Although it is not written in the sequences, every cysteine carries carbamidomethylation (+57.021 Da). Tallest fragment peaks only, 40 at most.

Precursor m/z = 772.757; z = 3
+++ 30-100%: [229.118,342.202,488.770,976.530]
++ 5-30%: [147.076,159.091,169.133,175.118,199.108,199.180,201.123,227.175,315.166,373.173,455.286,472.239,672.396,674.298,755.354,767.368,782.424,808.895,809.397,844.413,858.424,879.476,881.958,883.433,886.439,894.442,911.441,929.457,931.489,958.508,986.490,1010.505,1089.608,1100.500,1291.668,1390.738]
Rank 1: DILIVSGDIVSDIPPGAVAATHR
Reliability: 0.99
PTMs: none | Molecular formula: C102H170N28O33 | Calculated mass: 2315.2485 Da | Share of listed intensity explained: 66% | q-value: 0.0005 | Observed mass: 2315.249 Da | Stretches of unproven order: D1-I2, S6-I9, S11-D12, G16-H22
Peaks accounted for:
175.118  y1
782.424  y8
879.476  y9
976.530  y10
488.770  y10^2
1089.608  y11
1291.668  y13
1390.738  y14
881.958  y18^2
931.489  y19^2
229.118  b2
342.202  b3
455.286  b4
201.123  a2
199.180  int. IL-CO
227.175  int. IL
373.173  int. SGDI

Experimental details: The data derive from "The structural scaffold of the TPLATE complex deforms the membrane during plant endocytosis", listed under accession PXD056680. The origin of the sample is Arabidopsis thaliana. The protease used was trypsin.